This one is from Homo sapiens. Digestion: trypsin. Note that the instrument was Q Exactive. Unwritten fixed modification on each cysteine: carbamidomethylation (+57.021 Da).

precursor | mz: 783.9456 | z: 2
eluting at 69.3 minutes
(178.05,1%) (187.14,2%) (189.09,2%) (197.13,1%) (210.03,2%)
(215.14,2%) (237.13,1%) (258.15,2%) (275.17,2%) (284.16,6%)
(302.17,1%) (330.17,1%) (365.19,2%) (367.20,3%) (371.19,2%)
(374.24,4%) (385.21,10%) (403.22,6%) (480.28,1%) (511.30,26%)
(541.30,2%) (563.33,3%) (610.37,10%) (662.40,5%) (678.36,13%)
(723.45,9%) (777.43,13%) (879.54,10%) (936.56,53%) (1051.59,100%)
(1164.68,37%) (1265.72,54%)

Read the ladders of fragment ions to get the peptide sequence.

For precursor m/z 783.9456 and charge 2+: neutral mass 1565.877 Da.

Here is the y series, read from the C-terminus and starting from water plus a proton (19.018):
y2 275.17: +256.15 = a gap that could be K + Q
y3 374.24: +99.07 = V
y4 511.30: +137.06 = H
y5 610.37: +99.07 = V
y6 723.45: +113.08 = L/I
y 879.54: +156.09 = a gap that could be R, or G + V
y 936.56: +57.02 = G
y 1051.59: +115.03 = D
y 1164.68: +113.09 = L/I
y 1265.72: +101.04 = T
Last y ion to MH+: 301.16 = a gap, left open

b series, N-terminal end first, starting from the mass of a proton (1.007):
b2 189.09: +188.08 = a gap that could be S + T
b3 302.17: +113.08 = L/I
b4 403.22: +101.05 = T

Sequence with mass gaps: {188.08}LTLDG{156.09}LVHV{256.15}. Each L may be isoleucine.

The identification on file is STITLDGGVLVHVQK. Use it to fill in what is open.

Gap 188.08 -> ST (188.080)
Gap 156.09 -> GV (156.090)
Gap 256.15 -> QK (256.154)
The peptide's calculated mass is 1565.878 Da.

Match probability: 99%
Ions assigned: 187.14 internal-TI-CO; 189.09 b2; 197.13 internal-TI-H2O; 215.14 internal-TI; 237.13 internal-VH; 258.15 y2-NH3; 275.17 y2; 284.16 b3-H2O; 302.17 b3; 330.17 internal-TLD; 365.19 internal-HVQ; 374.24 y3; 385.21 b4-H2O; 403.22 b4; 511.30 y4; 610.37 y5; 723.45 y6; 879.54 y8; 936.56 y9; 1051.59 y10; 1164.68 y11; 1265.72 y12